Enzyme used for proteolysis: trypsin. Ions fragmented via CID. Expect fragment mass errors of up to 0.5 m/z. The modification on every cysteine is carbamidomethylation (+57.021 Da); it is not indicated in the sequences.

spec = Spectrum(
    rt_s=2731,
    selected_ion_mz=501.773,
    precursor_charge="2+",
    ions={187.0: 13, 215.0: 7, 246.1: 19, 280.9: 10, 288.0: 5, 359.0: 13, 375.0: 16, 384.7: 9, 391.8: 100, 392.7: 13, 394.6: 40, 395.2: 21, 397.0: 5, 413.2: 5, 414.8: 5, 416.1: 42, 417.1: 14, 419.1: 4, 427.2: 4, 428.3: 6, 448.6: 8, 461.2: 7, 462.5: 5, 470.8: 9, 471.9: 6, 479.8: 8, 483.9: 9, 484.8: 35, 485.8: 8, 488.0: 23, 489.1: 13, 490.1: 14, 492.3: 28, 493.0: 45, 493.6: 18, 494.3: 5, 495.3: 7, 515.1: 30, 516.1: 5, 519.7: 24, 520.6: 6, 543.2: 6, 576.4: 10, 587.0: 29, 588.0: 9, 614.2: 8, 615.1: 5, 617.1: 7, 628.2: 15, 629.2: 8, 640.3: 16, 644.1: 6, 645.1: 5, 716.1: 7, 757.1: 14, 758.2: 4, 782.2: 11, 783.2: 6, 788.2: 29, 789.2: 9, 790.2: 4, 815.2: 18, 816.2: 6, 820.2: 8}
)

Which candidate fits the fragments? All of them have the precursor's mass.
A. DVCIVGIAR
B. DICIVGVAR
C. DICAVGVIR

DVCIVGIAR, option A. The number of matched b and y ions is 13 for A, 3 for B and 3 for C.

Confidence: 0.98
Fragment matches: a2 187.0 | b2 215.0 | y2 246.1 | y3 359.0 | b3 375.0 | y7^2+ 394.6 | y4 416.1 | y4 iso1 417.1 | b4 488.0 | parent-H2O^2+ 493.0 | y5 515.1 | y5 iso1 516.1 | b5 587.0 | b5 iso1 588.0 | y6 628.2 | y6 iso1 629.2 | b6 644.1 | b7 757.1 | b7 iso1 758.2 | y7 788.2 | y7 iso1 789.2